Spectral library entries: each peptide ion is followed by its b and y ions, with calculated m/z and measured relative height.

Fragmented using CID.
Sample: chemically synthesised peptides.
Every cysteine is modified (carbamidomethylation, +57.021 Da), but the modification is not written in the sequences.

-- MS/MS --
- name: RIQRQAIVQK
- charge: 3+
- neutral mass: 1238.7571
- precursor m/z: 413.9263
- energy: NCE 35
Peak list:
Peak: 138.089, Intensity: 0.1 [y2^2];
Peak: 147.113, Intensity: 13.0 [y1];
Peak: 244.166, Intensity: 2.7 [y4^2];
Peak: 270.192, Intensity: 1.5 [b2];
Peak: 275.171, Intensity: 3.9 [y2];
Peak: 277.680, Intensity: 7.3 [b4^2];
Peak: 279.684, Intensity: 0.4 [y5^2];
Peak: 341.709, Intensity: 4.4 [b5^2];
Peak: 343.713, Intensity: 1.2 [y6^2];
Peak: 374.240, Intensity: 6.2 [y3];
Peak: 377.228, Intensity: 9.6 [b6^2];
Peak: 398.251, Intensity: 10.8 [b3];
Peak: 421.764, Intensity: 0.9 [y7^2];
Peak: 433.770, Intensity: 35.5 [b7^2];
Peak: 483.304, Intensity: 81.1 [b8^2];
Peak: 487.324, Intensity: 3.8 [y4];
Peak: 542.335, Intensity: 5.2 [y9^2];
Peak: 547.333, Intensity: 100.0 [b9^2];
Peak: 554.352, Intensity: 2.8 [b4];
Peak: 558.361, Intensity: 3.2 [y5];
Peak: 682.411, Intensity: 0.2 [b5];
Peak: 686.420, Intensity: 2.0 [y6];
Peak: 753.448, Intensity: 0.1 [b6];
Peak: 842.521, Intensity: 0.2 [y7];
Peak: 866.532, Intensity: 0.4 [b7];
Peak: 965.600, Intensity: 0.6 [b8];
Peak: 970.579, Intensity: 0.1 [y8];
Peak: 1083.663, Intensity: 0.1 [y9]

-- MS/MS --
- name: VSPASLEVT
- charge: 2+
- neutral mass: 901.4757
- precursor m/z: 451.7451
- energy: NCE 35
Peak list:
Peak: 187.108, Intensity: 4.4 [b2];
Peak: 219.134, Intensity: 4.5 [y2];
Peak: 284.160, Intensity: 0.7 [b3];
Peak: 348.177, Intensity: 68.4 [y3];
Peak: 355.198, Intensity: 7.4 [b4];
Peak: 442.230, Intensity: 32.7 [b5];
Peak: 461.261, Intensity: 6.5 [y4];
Peak: 548.293, Intensity: 8.1 [y5];
Peak: 555.314, Intensity: 100.0 [b6];
Peak: 619.330, Intensity: 1.3 [y6];
Peak: 684.356, Intensity: 8.1 [b7];
Peak: 716.383, Intensity: 4.1 [y7];
Peak: 783.425, Intensity: 14.5 [b8];
Peak: 803.415, Intensity: 0.5 [y8]

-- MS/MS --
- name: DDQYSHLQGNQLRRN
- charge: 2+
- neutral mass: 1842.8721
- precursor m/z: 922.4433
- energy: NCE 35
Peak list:
Peak: 289.162, Intensity: 0.5 [y2];
Peak: 359.120, Intensity: 0.6 [b3];
Peak: 429.239, Intensity: 0.1 [y7^2];
Peak: 430.183, Intensity: 0.1 [b7^2];
Peak: 445.263, Intensity: 0.2 [y3];
Peak: 493.268, Intensity: 0.1 [y8^2];
Peak: 494.212, Intensity: 0.3 [b8^2];
Peak: 522.183, Intensity: 0.8 [b4];
Peak: 549.810, Intensity: 0.7 [y9^2];
Peak: 558.347, Intensity: 0.5 [y4];
Peak: 618.339, Intensity: 2.2 [y10^2];
Peak: 643.773, Intensity: 0.2 [b11^2];
Peak: 661.855, Intensity: 2.3 [y11^2];
Peak: 686.406, Intensity: 0.8 [y5];
Peak: 700.315, Intensity: 0.6 [b12^2];
Peak: 743.387, Intensity: 2.4 [y12^2];
Peak: 746.274, Intensity: 3.4 [b6];
Peak: 778.366, Intensity: 1.8 [b13^2];
Peak: 800.449, Intensity: 2.2 [y6];
Peak: 807.416, Intensity: 72.3 [y13^2];
Peak: 856.417, Intensity: 46.6 [b14^2];
Peak: 857.470, Intensity: 24.9 [y7];
Peak: 859.358, Intensity: 4.0 [b7];
Peak: 864.930, Intensity: 100.0 [y14^2];
Peak: 985.529, Intensity: 0.9 [y8];
Peak: 987.417, Intensity: 3.2 [b8];
Peak: 1044.438, Intensity: 1.0 [b9];
Peak: 1098.613, Intensity: 1.1 [y9];
Peak: 1158.481, Intensity: 1.4 [b10];
Peak: 1235.672, Intensity: 0.2 [y10];
Peak: 1286.540, Intensity: 1.1 [b11];
Peak: 1322.704, Intensity: 0.4 [y11];
Peak: 1399.624, Intensity: 1.0 [b12];
Peak: 1485.767, Intensity: 0.1 [y12];
Peak: 1555.725, Intensity: 2.0 [b13];
Peak: 1613.826, Intensity: 0.1 [y13]

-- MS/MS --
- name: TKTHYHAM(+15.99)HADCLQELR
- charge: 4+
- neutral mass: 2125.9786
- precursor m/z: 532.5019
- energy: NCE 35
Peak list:
Peak: 166.102, Intensity: 0.1 [b3^2];
Peak: 175.119, Intensity: 5.7 [y1];
Peak: 209.126, Intensity: 0.7 [y3^2];
Peak: 211.111, Intensity: 0.4 [b5^3];
Peak: 230.150, Intensity: 9.6 [b2];
Peak: 234.632, Intensity: 0.3 [b4^2];
Peak: 256.798, Intensity: 0.5 [b6^3];
Peak: 273.156, Intensity: 5.0 [y4^2];
Peak: 280.477, Intensity: 0.3 [b7^3];
Peak: 288.203, Intensity: 54.8 [y2];
Peak: 316.164, Intensity: 1.6 [b5^2];
Peak: 329.698, Intensity: 5.5 [y5^2];
Peak: 331.198, Intensity: 1.7 [b3];
Peak: 375.175, Intensity: 6.5 [b9^3];
Peak: 384.693, Intensity: 7.7 [b6^2];
Peak: 398.854, Intensity: 13.9 [b10^3];
Peak: 409.713, Intensity: 8.5 [y6^2];
Peak: 417.246, Intensity: 59.2 [y3];
Peak: 420.212, Intensity: 1.7 [b7^2];
Peak: 430.197, Intensity: 0.4 [y10^3];
Peak: 437.196, Intensity: 55.3 [b11^3];
Peak: 467.227, Intensity: 5.0 [y7^2];
Peak: 468.257, Intensity: 6.3 [b4];
Peak: 490.540, Intensity: 79.5 [b12^3];
Peak: 499.563, Intensity: 9.6 [y12^3];
Peak: 502.745, Intensity: 8.6 [y8^2];
Peak: 528.234, Intensity: 5.7 [b13^3];
Peak: 545.304, Intensity: 100.0 [y4];
Peak: 553.917, Intensity: 11.1 [y13^3];
Peak: 562.259, Intensity: 17.5 [b9^2];
Peak: 570.921, Intensity: 29.6 [b14^3];
Peak: 571.275, Intensity: 29.6 [y9^2];
Peak: 597.777, Intensity: 6.9 [b10^2];
Peak: 599.603, Intensity: 11.5 [y14^3];
Peak: 613.935, Intensity: 42.2 [b15^3];
Peak: 631.320, Intensity: 2.7 [b5];
Peak: 644.792, Intensity: 1.6 [y10^2];
Peak: 651.630, Intensity: 2.7 [b16^3];
Peak: 655.291, Intensity: 10.8 [b11^2];
Peak: 658.388, Intensity: 17.2 [y5];
Peak: 680.311, Intensity: 8.9 [y11^2];
Peak: 735.306, Intensity: 91.9 [b12^2];
Peak: 748.840, Intensity: 7.8 [y12^2];
Peak: 768.379, Intensity: 0.8 [b6];
Peak: 791.848, Intensity: 43.0 [b13^2];
Peak: 818.419, Intensity: 14.3 [y6];
Peak: 830.372, Intensity: 6.9 [y13^2];
Peak: 839.416, Intensity: 1.1 [b7];
Peak: 855.877, Intensity: 10.1 [b14^2];
Peak: 920.399, Intensity: 2.1 [b15^2];
Peak: 933.446, Intensity: 6.3 [y7];
Peak: 949.425, Intensity: 0.1 [y15^2];
Peak: 986.451, Intensity: 0.5 [b8];
Peak: 1004.483, Intensity: 1.1 [y8];
Peak: 1141.542, Intensity: 0.2 [y9];
Peak: 1288.577, Intensity: 0.1 [y10];
Peak: 1309.574, Intensity: 0.1 [b11];
Peak: 1359.614, Intensity: 0.1 [y11]

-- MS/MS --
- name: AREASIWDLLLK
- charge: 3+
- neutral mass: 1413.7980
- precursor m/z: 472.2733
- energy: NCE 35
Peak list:
Peak: 147.113, Intensity: 2.4 [y1];
Peak: 187.144, Intensity: 2.6 [y3^2];
Peak: 214.616, Intensity: 0.7 [b4^2];
Peak: 228.146, Intensity: 2.5 [b2];
Peak: 243.686, Intensity: 0.7 [y4^2];
Peak: 258.132, Intensity: 3.6 [b5^2];
Peak: 260.197, Intensity: 9.8 [y2];
Peak: 314.674, Intensity: 24.7 [b6^2];
Peak: 357.188, Intensity: 1.3 [b3];
Peak: 373.281, Intensity: 7.2 [y3];
Peak: 394.239, Intensity: 100.0 [y6^2];
Peak: 407.714, Intensity: 31.7 [b7^2];
Peak: 428.225, Intensity: 4.9 [b4];
Peak: 450.781, Intensity: 12.3 [y7^2];
Peak: 465.227, Intensity: 8.6 [b8^2];
Peak: 486.365, Intensity: 9.2 [y4];
Peak: 494.297, Intensity: 1.5 [y8^2];
Peak: 515.257, Intensity: 26.8 [b5];
Peak: 521.769, Intensity: 7.8 [b9^2];
Peak: 529.816, Intensity: 0.6 [y9^2];
Peak: 578.311, Intensity: 16.7 [b10^2];
Peak: 594.337, Intensity: 0.4 [y10^2];
Peak: 601.392, Intensity: 40.6 [y5];
Peak: 628.341, Intensity: 69.4 [b6];
Peak: 634.854, Intensity: 16.2 [b11^2];
Peak: 787.471, Intensity: 80.5 [y6];
Peak: 814.421, Intensity: 0.6 [b7];
Peak: 900.555, Intensity: 1.0 [y7];
Peak: 929.448, Intensity: 0.6 [b8];
Peak: 987.587, Intensity: 0.2 [y8];
Peak: 1042.532, Intensity: 0.6 [b9];
Peak: 1155.616, Intensity: 0.4 [b10]

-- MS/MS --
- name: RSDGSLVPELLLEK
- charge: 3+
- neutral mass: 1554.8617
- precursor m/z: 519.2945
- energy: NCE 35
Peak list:
Peak: 147.113, Intensity: 0.1 [y1];
Peak: 195.123, Intensity: 0.1 [y3^2];
Peak: 208.598, Intensity: 0.1 [b4^2];
Peak: 244.140, Intensity: 0.3 [b2];
Peak: 251.665, Intensity: 0.2 [y4^2];
Peak: 276.155, Intensity: 0.7 [y2];
Peak: 308.656, Intensity: 2.9 [b6^2];
Peak: 358.190, Intensity: 41.9 [b7^2];
Peak: 389.239, Intensity: 1.6 [y3];
Peak: 406.717, Intensity: 0.9 [b8^2];
Peak: 421.255, Intensity: 100.0 [y7^2];
Peak: 470.789, Intensity: 4.4 [y8^2];
Peak: 471.238, Intensity: 4.4 [b9^2];
Peak: 502.324, Intensity: 2.5 [y4];
Peak: 503.221, Intensity: 2.2 [b5];
Peak: 527.331, Intensity: 0.6 [y9^2];
Peak: 527.780, Intensity: 0.6 [b10^2];
Peak: 570.847, Intensity: 0.1 [y10^2];
Peak: 584.322, Intensity: 2.4 [b11^2];
Peak: 599.358, Intensity: 0.3 [y11^2];
Peak: 615.408, Intensity: 2.0 [y5];
Peak: 616.305, Intensity: 36.5 [b6];
Peak: 640.864, Intensity: 1.8 [b12^2];
Peak: 700.388, Intensity: 0.1 [y13^2];
Peak: 705.385, Intensity: 1.1 [b13^2];
Peak: 715.373, Intensity: 46.2 [b7];
Peak: 744.450, Intensity: 0.6 [y6];
Peak: 812.426, Intensity: 0.1 [b8];
Peak: 841.503, Intensity: 50.8 [y7];
Peak: 940.571, Intensity: 0.5 [y8];
Peak: 941.469, Intensity: 0.3 [b9];
Peak: 1054.553, Intensity: 0.1 [b10];
Peak: 1167.637, Intensity: 0.1 [b11]

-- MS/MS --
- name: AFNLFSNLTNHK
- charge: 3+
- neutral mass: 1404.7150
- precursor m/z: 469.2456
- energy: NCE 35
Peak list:
Peak: 147.113, Intensity: 1.2 [y1];
Peak: 219.113, Intensity: 76.8 [b2];
Peak: 250.135, Intensity: 1.0 [y4^2];
Peak: 284.172, Intensity: 1.6 [y2];
Peak: 306.677, Intensity: 2.1 [y5^2];
Peak: 333.156, Intensity: 24.8 [b3];
Peak: 363.698, Intensity: 6.5 [y6^2];
Peak: 398.215, Intensity: 4.1 [y3];
Peak: 407.214, Intensity: 30.6 [y7^2];
Peak: 446.240, Intensity: 34.9 [b4];
Peak: 480.749, Intensity: 100.0 [y8^2];
Peak: 499.262, Intensity: 12.3 [y4];
Peak: 537.291, Intensity: 79.3 [y9^2];
Peak: 612.346, Intensity: 5.4 [y5];
Peak: 630.312, Intensity: 1.8 [b11^2];
Peak: 680.340, Intensity: 1.0 [b6];
Peak: 726.389, Intensity: 4.8 [y6];
Peak: 794.383, Intensity: 1.4 [b7];
Peak: 813.421, Intensity: 6.3 [y7];
Peak: 907.467, Intensity: 0.3 [b8];
Peak: 960.490, Intensity: 4.3 [y8];
Peak: 1008.515, Intensity: 0.1 [b9];
Peak: 1073.574, Intensity: 0.1 [y9]

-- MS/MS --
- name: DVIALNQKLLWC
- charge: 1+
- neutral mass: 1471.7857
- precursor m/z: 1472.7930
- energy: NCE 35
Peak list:
Peak: 478.212, Intensity: 0.7 [y3];
Peak: 512.308, Intensity: 5.2 [b5];
Peak: 591.296, Intensity: 1.1 [y4];
Peak: 626.351, Intensity: 4.1 [b6];
Peak: 719.391, Intensity: 11.5 [y5];
Peak: 754.409, Intensity: 17.5 [b7];
Peak: 847.449, Intensity: 5.1 [y6];
Peak: 882.504, Intensity: 8.7 [b8];
Peak: 961.492, Intensity: 11.0 [y7];
Peak: 995.588, Intensity: 74.4 [b9];
Peak: 1074.576, Intensity: 6.7 [y8];
Peak: 1108.672, Intensity: 100.0 [b10];
Peak: 1145.614, Intensity: 9.2 [y9];
Peak: 1258.698, Intensity: 4.8 [y10];
Peak: 1294.752, Intensity: 98.0 [b11];
Peak: 1357.766, Intensity: 10.0 [y11]

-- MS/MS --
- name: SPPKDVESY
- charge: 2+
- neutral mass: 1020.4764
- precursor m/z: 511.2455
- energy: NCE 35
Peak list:
Peak: 182.081, Intensity: 22.6 [y1];
Peak: 185.092, Intensity: 22.3 [b2];
Peak: 269.113, Intensity: 40.9 [y2];
Peak: 282.145, Intensity: 2.2 [b3];
Peak: 312.671, Intensity: 0.1 [b6^2];
Peak: 377.193, Intensity: 1.8 [b7^2];
Peak: 398.156, Intensity: 5.0 [y3];
Peak: 410.240, Intensity: 4.6 [b4];
Peak: 419.203, Intensity: 36.4 [y7^2];
Peak: 420.709, Intensity: 18.2 [b8^2];
Peak: 467.729, Intensity: 21.0 [y8^2];
Peak: 497.224, Intensity: 1.8 [y4];
Peak: 525.267, Intensity: 1.9 [b5];
Peak: 612.251, Intensity: 1.6 [y5];
Peak: 624.335, Intensity: 10.6 [b6];
Peak: 740.346, Intensity: 4.6 [y6];
Peak: 753.378, Intensity: 56.8 [b7];
Peak: 837.399, Intensity: 100.0 [y7];
Peak: 840.410, Intensity: 38.1 [b8];
Peak: 934.452, Intensity: 0.2 [y8]

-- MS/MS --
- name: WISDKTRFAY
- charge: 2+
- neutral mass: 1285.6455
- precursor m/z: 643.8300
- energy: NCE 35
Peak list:
Peak: 182.081, Intensity: 0.8 [y1];
Peak: 253.118, Intensity: 1.5 [y2];
Peak: 300.171, Intensity: 14.7 [b2];
Peak: 329.171, Intensity: 0.2 [y5^2];
Peak: 366.190, Intensity: 0.3 [b6^2];
Peak: 387.203, Intensity: 4.2 [b3];
Peak: 393.219, Intensity: 5.6 [y6^2];
Peak: 400.187, Intensity: 1.5 [y3];
Peak: 444.240, Intensity: 4.8 [b7^2];
Peak: 450.732, Intensity: 1.8 [y7^2];
Peak: 494.248, Intensity: 40.0 [y8^2];
Peak: 502.230, Intensity: 8.1 [b4];
Peak: 517.775, Intensity: 7.9 [b8^2];
Peak: 550.790, Intensity: 19.5 [y9^2];
Peak: 553.293, Intensity: 19.5 [b9^2];
Peak: 556.288, Intensity: 12.6 [y4];
Peak: 630.325, Intensity: 2.3 [b5];
Peak: 657.336, Intensity: 28.2 [y5];
Peak: 731.372, Intensity: 2.6 [b6];
Peak: 785.430, Intensity: 32.0 [y6];
Peak: 887.473, Intensity: 6.3 [b7];
Peak: 900.457, Intensity: 12.7 [y7];
Peak: 987.489, Intensity: 100.0 [y8];
Peak: 1034.542, Intensity: 1.3 [b8];
Peak: 1100.573, Intensity: 3.7 [y9];
Peak: 1105.579, Intensity: 1.8 [b9]

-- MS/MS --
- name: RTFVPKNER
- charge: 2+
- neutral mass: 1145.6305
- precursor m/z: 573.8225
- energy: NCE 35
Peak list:
Peak: 175.119, Intensity: 36.1 [y1];
Peak: 258.156, Intensity: 3.1 [b2];
Peak: 301.176, Intensity: 1.4 [b5^2];
Peak: 304.162, Intensity: 6.4 [y2];
Peak: 322.180, Intensity: 5.4 [y5^2];
Peak: 371.714, Intensity: 2.9 [y6^2];
Peak: 405.224, Intensity: 7.9 [b3];
Peak: 418.204, Intensity: 3.9 [y3];
Peak: 422.245, Intensity: 7.3 [b7^2];
Peak: 445.248, Intensity: 11.1 [y7^2];
Peak: 486.767, Intensity: 25.9 [b8^2];
Peak: 504.293, Intensity: 77.0 [b4];
Peak: 546.299, Intensity: 11.9 [y4];
Peak: 601.346, Intensity: 5.8 [b5];
Peak: 643.352, Intensity: 53.9 [y5];
Peak: 729.441, Intensity: 27.5 [b6];
Peak: 742.421, Intensity: 17.0 [y6];
Peak: 843.484, Intensity: 11.3 [b7];
Peak: 889.489, Intensity: 31.6 [y7];
Peak: 972.526, Intensity: 100.0 [b8];
Peak: 990.537, Intensity: 76.7 [y8]